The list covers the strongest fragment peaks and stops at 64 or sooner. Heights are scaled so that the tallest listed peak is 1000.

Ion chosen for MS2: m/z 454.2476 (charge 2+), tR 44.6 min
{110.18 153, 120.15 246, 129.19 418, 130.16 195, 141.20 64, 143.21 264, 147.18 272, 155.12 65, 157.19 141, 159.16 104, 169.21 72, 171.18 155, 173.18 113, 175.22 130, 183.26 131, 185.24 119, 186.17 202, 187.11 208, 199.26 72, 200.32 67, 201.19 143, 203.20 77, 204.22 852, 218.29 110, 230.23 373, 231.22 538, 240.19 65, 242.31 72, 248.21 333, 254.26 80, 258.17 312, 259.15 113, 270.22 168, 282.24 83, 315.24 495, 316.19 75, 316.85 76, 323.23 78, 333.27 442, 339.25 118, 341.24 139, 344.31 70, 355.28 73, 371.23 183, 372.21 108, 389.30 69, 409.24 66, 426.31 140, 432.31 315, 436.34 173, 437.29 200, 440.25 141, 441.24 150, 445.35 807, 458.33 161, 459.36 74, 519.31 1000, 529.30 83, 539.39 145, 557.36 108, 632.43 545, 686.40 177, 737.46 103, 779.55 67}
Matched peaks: 147.18 [y(1)], 204.22 [y(2)], 333.27 [y(3)], 432.31 [y(4)], 519.31 [y(5)], 632.43 [y(6)], 316.85 [y(6)++], 779.55 [y(7)], 389.30 [b(3)], 129.19 [y(1)-H2O], 186.17 [y(2)-H2O], 315.24 [y(3)-H2O], 258.17 [b(2)-H2O], 371.23 [b(3)-H2O], 458.33 [b(4)-H2O], 557.36 [b(5)-H2O], 686.40 [b(6)-H2O], 248.21 [a(2)], 445.35 [p-H2O++], 120.15 [immonium F]
Assignment: QFLSVEGK
ID confidence: 0.99
PTMs: none
Chemical formula: C41H66N10O13
Calculated monoisotopic mass: 906.4811 Da
Error: -0.5 ppm
Bonds covered: 7 of 7
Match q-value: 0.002
Order taken from the database: none

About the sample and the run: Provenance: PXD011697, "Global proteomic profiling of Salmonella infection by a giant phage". The sample: organism: Salmonella enterica serovar Typhimurium; material: cells; medium: M9CA medium with glucose. Enzyme: trypsin. These spectra were measured on Orbitrap Fusion Lumos. Fragments were measured at unit resolution, so match them within 0.5 m/z.